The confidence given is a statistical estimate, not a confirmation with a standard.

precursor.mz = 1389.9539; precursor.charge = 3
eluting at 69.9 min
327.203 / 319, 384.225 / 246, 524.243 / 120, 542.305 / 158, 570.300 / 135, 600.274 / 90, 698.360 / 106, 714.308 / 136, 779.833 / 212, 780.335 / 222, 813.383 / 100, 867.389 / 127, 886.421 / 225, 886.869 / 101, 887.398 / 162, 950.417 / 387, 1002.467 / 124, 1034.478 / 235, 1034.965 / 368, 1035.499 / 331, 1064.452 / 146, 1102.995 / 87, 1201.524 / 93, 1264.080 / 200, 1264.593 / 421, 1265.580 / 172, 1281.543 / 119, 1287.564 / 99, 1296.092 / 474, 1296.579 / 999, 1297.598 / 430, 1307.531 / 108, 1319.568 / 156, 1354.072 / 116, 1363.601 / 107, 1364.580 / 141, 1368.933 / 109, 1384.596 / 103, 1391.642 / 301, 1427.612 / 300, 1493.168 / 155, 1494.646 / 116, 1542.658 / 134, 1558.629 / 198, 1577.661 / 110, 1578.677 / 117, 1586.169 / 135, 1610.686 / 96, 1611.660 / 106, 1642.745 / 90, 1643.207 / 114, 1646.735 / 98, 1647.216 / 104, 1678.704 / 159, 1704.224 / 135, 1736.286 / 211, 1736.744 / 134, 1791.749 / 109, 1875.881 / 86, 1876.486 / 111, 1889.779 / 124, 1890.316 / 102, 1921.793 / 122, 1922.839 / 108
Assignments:
mz,ion
950.417,y9
1064.452,y10 +N
1201.524,y11 +H
1427.612,y13 +PE
714.308,y13 2+
1558.629,y14 +M
779.833,y14 2+
886.869,y16 2+ +VD
1034.478,y19 2+ +PVV
1102.995,y20 2+ +H
1296.092,y24 2+
1642.745,y30 2+
327.203,b3 +NVL
384.225,b4 +G
570.300,b5 +W
698.360,b6 +Q
813.383,b7 +D
1577.661,b14
886.421,y9-CH4SO
1494.646,y14-CH4SO
1002.467,y19-CH4SO 2+
1287.564,y24-NH3 2+
867.389,b8-NH3
1297.598,b12-H2O
1296.579,b24-H2O 2+
1922.839,b36-H2O 2+
542.305,a5
524.243,internal-PTTSH
780.335,y14 2+ isotope
1578.677,b14 isotope
Ranking:
* NVLGWQDANSTEFDPTTSHPVVVDMPEHNPGQM[Oxidation]GGTMR (tentative)
* NVLGWQDANSTEFDPTTSHPVVVDMPEHNPGQMGGTM[Oxidation]R (speculative)
Organism: Homo sapiens; Measured neutral mass: 4166.840 Da

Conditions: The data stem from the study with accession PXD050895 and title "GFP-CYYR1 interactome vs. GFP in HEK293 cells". The sample originates from Homo sapiens. GFP-Trap pull-down from transfected HEK293 lysates, on-bead trypsin/LysC digestion, C18 StageTip desalting; nanoLC (50 cm C18, 91 min gradient) on Q Exactive HF-X, data-dependent top-20 HCD, label-free quantification. Recorded for this sample: strain: HEK293; material: cell lysate; extract: GFP-Trap affinity pull-down. Digest: trypsin. Acquired on Q Exactive HF-X with HCD.